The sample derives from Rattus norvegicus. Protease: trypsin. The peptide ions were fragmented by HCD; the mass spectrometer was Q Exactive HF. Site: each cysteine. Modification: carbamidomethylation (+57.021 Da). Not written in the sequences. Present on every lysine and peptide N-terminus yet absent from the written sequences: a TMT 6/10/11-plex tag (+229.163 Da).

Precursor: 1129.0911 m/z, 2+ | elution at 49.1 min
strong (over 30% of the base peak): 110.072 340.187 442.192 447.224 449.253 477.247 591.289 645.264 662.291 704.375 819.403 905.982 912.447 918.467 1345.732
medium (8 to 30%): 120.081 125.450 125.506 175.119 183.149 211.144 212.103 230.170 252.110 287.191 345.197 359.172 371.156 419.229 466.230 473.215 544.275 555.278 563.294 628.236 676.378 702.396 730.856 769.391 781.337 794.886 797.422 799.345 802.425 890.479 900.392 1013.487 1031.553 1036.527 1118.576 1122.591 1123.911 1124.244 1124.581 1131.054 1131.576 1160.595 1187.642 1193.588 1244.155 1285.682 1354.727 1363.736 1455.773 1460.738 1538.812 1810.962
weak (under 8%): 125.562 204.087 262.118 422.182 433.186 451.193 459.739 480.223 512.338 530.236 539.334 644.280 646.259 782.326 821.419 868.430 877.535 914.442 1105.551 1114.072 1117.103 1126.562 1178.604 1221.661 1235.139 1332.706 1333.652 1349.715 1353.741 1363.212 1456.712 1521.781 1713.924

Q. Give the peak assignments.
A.
y1+ 175.119
y3+ 422.182
y7+ 802.425
y9+ 1036.527
y12+ 1345.732
y13+ 1460.738
y16+ 1713.924
y17+ 1810.962
y17++ 905.982
b1+ 287.191
b2+ 447.224
b3+ 544.275
b6+ 797.422
b7+ 912.447
b9+ 1122.591
b10+ 1221.661
b12+ 1455.773
y10-NH3+ 1118.576
a2+ 419.229
int. PPGVD 466.230
imm(F) 120.081
tag ion 230.170

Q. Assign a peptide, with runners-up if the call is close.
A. GCPPGVDPIVSFPVALSCR [99%]

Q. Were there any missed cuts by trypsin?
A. No.